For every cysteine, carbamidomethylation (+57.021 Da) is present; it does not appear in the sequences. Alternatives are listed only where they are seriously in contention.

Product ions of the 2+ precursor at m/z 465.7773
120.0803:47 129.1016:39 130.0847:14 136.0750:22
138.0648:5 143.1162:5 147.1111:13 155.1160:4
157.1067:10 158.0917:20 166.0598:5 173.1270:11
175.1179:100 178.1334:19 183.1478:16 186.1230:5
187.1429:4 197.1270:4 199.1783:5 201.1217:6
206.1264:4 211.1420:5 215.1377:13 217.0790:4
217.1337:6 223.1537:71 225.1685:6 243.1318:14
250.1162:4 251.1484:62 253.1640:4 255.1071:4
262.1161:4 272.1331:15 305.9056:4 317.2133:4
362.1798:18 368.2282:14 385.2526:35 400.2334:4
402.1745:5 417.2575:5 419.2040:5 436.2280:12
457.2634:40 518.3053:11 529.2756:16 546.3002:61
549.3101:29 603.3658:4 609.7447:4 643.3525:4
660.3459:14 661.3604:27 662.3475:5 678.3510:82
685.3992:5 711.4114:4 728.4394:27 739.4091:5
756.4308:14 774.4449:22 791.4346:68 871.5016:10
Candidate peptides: {"RLFEPLR": 0.99}
Calculated mass: 929.5447 Da | Share of listed intensity explained: 41% | Cleavages seen: 6 of 6 | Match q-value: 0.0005 | Order not shown by the fragments: none
Identified fragments:
120.08 F immonium
157.11 y1-H2O
158.09 y1-NH3
175.12 y1
253.16 b2-NH3
368.23 y3-NH3
385.25 y3
400.23 b3-NH3
417.26 b3
457.26 prec-NH3 2+
518.31 a4
529.28 b4-NH3
546.30 b4
643.35 b5
661.36 y5
728.44 a6
739.41 b6-NH3
756.43 b6
774.44 y6

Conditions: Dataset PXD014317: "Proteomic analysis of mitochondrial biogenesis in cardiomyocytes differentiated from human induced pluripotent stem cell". Species in the dataset: Homo sapiens and Mus musculus. The sample: material: iPSC-derived cardiomyocytes; time: day 40 of differentiation; extract: mitochondria-enriched protein extract. Digestion enzyme: trypsin. Which instrument? Q Exactive.